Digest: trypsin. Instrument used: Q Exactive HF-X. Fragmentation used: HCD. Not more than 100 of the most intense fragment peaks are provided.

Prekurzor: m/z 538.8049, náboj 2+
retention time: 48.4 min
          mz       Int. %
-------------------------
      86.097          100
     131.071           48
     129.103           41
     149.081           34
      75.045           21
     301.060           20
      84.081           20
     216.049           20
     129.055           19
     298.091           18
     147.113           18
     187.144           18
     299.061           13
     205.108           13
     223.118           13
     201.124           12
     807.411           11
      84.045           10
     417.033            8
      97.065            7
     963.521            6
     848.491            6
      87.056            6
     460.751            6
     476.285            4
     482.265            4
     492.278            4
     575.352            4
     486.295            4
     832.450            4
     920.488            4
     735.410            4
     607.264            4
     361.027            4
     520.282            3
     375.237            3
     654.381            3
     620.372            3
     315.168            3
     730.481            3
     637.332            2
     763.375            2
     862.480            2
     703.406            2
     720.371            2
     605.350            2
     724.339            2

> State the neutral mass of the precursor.
The neutral mass is 1075.595 Da, from (m/z − 1.00728) × 2.

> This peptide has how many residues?
9 residues in total.

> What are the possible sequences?
1. IDLDKIMTK | 99%

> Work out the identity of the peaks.
immonium L/I 86.097 | y1-H2O 129.103 | immonium K-NH3 84.081 | y1 147.113 | a2 201.124 | y8 963.521 | y7 848.491 | y8 2+ 482.265 | y6 735.410